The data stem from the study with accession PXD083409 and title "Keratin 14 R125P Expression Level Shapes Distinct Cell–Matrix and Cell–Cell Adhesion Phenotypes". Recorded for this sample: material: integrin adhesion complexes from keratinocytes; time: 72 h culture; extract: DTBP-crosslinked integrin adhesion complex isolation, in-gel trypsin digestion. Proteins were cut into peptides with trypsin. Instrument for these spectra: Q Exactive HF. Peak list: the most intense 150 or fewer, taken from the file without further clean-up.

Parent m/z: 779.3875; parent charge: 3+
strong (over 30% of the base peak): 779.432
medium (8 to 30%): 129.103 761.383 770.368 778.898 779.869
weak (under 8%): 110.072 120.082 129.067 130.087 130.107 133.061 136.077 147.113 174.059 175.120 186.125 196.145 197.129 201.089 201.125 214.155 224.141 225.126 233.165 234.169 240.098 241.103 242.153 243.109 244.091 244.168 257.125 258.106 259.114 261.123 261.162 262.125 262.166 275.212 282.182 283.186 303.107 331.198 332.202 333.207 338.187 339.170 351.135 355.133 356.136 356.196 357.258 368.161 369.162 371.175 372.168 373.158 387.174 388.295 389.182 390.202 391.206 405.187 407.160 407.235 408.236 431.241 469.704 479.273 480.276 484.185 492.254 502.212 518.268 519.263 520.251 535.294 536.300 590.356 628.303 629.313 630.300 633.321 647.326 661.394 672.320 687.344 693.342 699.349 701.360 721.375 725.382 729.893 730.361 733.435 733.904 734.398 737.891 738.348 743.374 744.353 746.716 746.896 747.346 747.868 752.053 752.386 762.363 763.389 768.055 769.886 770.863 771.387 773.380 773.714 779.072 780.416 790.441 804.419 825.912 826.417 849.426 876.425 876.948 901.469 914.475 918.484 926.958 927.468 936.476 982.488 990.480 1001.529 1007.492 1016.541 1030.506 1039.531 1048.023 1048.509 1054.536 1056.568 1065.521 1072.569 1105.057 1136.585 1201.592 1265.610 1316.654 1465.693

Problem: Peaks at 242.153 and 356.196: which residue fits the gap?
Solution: Between the peaks lies a gap of 114.043, matching asparagine (N), for which the residue mass is 114.043.

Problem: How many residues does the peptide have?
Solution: The peptide has 21 residues.

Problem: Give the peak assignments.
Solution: 147.113 (y_1), 275.212 (y_2), 388.295 (y_3), 590.356 (y_5), 661.394 (y_6), 331.198 (y_6++), 790.441 (y_7), 918.484 (y_8), 1065.521 (y_9), 1136.585 (y_10), 1265.610 (y_11), 633.321 (y_11++), 1465.693 (y_13), 825.912 (y_15++), 876.425 (y_16++), 926.958 (y_17++), 1048.023 (y_19++), 242.153 (b_2), 356.196 (b_3), 743.374 (b_7), 129.103 (y_1-H2O), 130.087 (y_1-NH3), 901.469 (y_8-NH3), 1001.529 (y_9-CH4SO), 1048.509 (y_9-NH3), 1072.569 (y_10-CH4SO), 982.488 (y_18-NH3++), 224.141 (b_2-H2O), 225.126 (b_2-NH3), 338.187 (b_3-H2O), 339.170 (b_3-NH3), 1054.536 (b_10-NH3), 214.155 (a_2), 773.380 (prec-H2O+++), 130.107 (y_1-H2O 13C), 773.714 (prec-H2O+++ 13C), 826.417 (y_15++ 13C), 927.468 (y_17++ 13C)

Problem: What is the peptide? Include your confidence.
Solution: QLNQTTGKAEEAM[Oxidation]QEASDLKK
Confidence: 99%